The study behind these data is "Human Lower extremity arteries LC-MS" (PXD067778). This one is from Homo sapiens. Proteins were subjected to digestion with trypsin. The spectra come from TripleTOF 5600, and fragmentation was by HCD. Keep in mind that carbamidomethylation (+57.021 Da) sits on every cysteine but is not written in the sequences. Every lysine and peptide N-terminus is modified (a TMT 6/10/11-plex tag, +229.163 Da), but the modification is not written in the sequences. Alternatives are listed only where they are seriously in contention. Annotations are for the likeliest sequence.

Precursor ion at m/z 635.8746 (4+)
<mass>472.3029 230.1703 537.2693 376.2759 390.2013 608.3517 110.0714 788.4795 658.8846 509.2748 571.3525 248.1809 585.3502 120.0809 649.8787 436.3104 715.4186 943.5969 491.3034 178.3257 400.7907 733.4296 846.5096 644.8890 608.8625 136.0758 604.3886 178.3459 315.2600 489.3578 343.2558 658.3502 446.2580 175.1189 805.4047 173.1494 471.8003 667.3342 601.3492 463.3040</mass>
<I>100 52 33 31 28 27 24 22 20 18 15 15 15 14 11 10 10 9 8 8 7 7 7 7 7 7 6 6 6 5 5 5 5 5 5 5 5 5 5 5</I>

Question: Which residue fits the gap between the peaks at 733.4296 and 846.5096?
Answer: The match is leucine or isoleucine (L/I): gap 113.0800, residue mass 113.0841.

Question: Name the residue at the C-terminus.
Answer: K (lysine).

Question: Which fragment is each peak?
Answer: y1 = 376.2759; y2 = 491.3034; y3 = 604.3886; y4 = 733.4296; y5 = 846.5096; b7^2 = 658.8846; b8^2 = 715.4186; b7-18^2 = 649.8787; imm(H) = 110.0714; tag ion = 230.1703

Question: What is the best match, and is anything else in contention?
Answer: AKELWETLHQLEIDK, confident, 99%

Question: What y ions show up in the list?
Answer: y1, y2, y3, y4 and y5.

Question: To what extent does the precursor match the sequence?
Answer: We calculate m/z 635.8727, so the error is +2.9 ppm.

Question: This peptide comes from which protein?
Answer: Troponin T, fast skeletal muscle (TNNT3, P45378), residues 211 to 225.